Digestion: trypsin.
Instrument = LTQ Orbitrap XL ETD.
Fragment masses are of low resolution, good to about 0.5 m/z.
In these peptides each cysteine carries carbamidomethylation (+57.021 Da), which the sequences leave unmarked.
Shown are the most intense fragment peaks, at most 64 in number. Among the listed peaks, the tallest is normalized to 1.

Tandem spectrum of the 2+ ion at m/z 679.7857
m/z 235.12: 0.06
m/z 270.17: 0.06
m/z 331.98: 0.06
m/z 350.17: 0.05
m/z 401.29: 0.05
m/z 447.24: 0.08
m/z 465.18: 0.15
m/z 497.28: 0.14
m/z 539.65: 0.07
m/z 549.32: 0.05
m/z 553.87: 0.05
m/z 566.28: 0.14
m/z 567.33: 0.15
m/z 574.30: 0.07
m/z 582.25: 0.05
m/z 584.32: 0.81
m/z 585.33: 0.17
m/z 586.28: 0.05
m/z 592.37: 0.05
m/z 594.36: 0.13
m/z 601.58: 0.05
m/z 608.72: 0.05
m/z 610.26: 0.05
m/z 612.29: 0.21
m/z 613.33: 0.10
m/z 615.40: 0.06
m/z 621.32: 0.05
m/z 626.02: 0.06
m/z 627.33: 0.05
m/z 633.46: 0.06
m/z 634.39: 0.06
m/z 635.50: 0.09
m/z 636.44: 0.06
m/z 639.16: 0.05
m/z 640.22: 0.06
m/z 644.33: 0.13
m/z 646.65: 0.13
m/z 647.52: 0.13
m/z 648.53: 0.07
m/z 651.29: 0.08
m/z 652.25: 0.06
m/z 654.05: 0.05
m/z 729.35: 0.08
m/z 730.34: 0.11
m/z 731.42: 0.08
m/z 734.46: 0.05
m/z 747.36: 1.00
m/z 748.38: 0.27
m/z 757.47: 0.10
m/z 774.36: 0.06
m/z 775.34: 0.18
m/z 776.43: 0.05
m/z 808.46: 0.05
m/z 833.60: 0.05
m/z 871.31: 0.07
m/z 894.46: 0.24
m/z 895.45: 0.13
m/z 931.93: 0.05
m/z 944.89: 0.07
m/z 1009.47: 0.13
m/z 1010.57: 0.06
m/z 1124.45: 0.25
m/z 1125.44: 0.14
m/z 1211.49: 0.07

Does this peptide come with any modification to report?
The answer is no.

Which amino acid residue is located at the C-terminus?
The residue is histidine (H).

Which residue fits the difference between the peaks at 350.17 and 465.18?
Measured gap 115.01 versus residue mass 115.03: a match to aspartate (D).

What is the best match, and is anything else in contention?
FSDDFYSNLNH (prob. 99%)

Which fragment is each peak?
270.17: y2
497.28: y4
584.32: y5
747.36: y6
894.46: y7
1009.47: y8
1124.45: y9
1211.49: y10
235.12: b2
350.17: b3
465.18: b4
612.29: b5
775.34: b6
566.28: y5-H2O
567.33: y5-NH3
729.35: y6-H2O
730.34: y6-NH3
447.24: b4-H2O
585.33: y5 iso1
613.33: b5 iso1
748.38: y6 iso1
776.43: b6 iso1
895.45: y7 iso1
1010.57: y8 iso1
1125.44: y9 iso1

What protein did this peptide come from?
AB hydrolase-1 domain-containing protein (TCDM_02700, V5DMC3), residues 577 to 587.

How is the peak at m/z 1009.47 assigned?
The signal at m/z 1009.47 corresponds to y8, namely the last 8 residues (DFYSNLNH), charge 1+.

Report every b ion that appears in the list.
b2, b3, b4, b5 and b6.

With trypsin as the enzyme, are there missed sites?
The peptide contains none.